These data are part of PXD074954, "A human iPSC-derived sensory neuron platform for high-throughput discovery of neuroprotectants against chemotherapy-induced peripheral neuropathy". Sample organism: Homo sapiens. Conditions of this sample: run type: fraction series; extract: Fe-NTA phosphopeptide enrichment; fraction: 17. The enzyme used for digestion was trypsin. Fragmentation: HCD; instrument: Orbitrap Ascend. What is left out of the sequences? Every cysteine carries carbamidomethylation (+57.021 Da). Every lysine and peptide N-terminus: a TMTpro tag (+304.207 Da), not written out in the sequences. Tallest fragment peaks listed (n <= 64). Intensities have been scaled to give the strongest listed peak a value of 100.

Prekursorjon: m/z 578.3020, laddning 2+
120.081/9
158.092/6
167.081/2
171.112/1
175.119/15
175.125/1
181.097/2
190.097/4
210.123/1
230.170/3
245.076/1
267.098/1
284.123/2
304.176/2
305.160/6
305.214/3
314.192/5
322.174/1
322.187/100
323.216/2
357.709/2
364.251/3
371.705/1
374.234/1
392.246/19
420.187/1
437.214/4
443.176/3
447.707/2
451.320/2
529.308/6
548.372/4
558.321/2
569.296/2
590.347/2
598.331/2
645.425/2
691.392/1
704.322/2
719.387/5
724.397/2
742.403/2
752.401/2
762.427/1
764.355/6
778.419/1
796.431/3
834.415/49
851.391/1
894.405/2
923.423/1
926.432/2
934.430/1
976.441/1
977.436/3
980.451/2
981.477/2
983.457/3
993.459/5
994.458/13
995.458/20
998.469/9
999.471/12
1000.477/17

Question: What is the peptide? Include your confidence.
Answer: SPTEDFR
Confidence: secure

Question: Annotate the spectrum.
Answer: 120.081 imm. F, 158.092 y1-NH3+, 175.119 y1+, 245.076 internal-ED, 304.176 y2-H2O+, 305.160 y2-NH3+, 305.214 tag ion, 322.187 y2+, 364.251 a1+, 392.246 b1+, 420.187 y3-NH3+, 437.214 y3+, 443.176 internal-PTED, 569.296 precursor-H2O++, 590.347 b3+, 691.392 a4+, 719.387 b4+, 764.355 y6+, 834.415 b5+, 981.477 b6+

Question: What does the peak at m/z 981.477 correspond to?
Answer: The m/z 981.477 peak is b6+, meaning the first 6 residues (SPTEDF), charge 1+.